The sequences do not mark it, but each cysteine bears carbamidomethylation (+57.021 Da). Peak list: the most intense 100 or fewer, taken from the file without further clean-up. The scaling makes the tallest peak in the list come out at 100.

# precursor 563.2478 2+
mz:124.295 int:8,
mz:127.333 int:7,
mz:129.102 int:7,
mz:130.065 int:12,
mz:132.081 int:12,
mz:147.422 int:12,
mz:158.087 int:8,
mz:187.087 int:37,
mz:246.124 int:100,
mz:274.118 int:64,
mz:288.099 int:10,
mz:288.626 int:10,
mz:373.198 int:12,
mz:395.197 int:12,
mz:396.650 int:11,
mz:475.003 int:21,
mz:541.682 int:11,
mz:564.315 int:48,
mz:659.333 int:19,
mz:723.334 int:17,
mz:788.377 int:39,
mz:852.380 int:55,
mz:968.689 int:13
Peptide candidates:
1. SWEAEQTM[Oxidation]K (0.90)
Modified residues: oxidation on M8
Error: +0.2 ppm
Share of listed intensity explained: 58%
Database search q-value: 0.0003
Measured neutral mass: 1124.481 Da
Residues the ladder does not order: S1-W2, A4-Q6, T7-K9
Peak annotations: y1-H2O+ (129.102), a2+ (246.124), b2+ (274.118), y3+ (395.197), y6-CH4SO+ (659.333), y6+ (723.334), y7-CH4SO+ (788.377), y7+ (852.380)

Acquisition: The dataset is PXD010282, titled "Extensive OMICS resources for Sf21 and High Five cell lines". Species in the dataset: Spodoptera frugiperda and Trichoplusia ni. Conditions of this sample: strain: High Five; material: cells; extract: tryptic peptides, high pH reversed-phase prefractionated; method: MaxQuant Andromeda peak list, HCD FTMS. The proteins had been digested by trypsin. Multiply charged fragments may be listed at their singly charged m/z, since the data were charge-deconvoluted.